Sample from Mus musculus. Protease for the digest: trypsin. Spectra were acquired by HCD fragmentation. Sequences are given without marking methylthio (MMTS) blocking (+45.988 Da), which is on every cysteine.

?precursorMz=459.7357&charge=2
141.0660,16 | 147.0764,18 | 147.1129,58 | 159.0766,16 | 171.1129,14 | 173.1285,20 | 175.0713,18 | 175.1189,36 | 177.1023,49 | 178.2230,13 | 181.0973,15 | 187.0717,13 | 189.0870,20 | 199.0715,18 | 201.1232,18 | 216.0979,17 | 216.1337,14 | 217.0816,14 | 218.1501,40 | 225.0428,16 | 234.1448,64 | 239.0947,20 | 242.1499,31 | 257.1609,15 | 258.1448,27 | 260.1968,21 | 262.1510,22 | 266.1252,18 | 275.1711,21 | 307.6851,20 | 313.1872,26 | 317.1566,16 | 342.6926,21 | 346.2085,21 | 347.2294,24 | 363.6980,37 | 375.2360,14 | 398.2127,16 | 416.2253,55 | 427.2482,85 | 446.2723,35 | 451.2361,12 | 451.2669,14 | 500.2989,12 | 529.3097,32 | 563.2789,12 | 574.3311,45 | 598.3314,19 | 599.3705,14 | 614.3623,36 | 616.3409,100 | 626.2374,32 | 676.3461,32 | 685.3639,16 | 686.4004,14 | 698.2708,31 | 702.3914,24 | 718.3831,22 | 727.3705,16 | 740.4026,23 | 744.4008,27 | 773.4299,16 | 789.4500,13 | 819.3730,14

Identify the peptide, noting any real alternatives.
DTQQALSR (near certain, 99%)

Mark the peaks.
175.1189: y1 +R | 262.1510: y2 +S | 375.2360: y3 +L | 446.2723: y4 +A | 574.3311: y5 +Q | 702.3914: y6 +Q | 217.0816: b2 +DT | 685.3639: y6-NH3 | 342.6926: y6-H2O++ | 199.0715: b2-H2O | 189.0870: a2
Another precursor seems to contribute: RPVFVSSK [z=2] - 147.1129: y1 | 234.1448: y2 | 500.2989: b4 | 599.3705: b5 | 686.4004: b6 | 773.4299: b7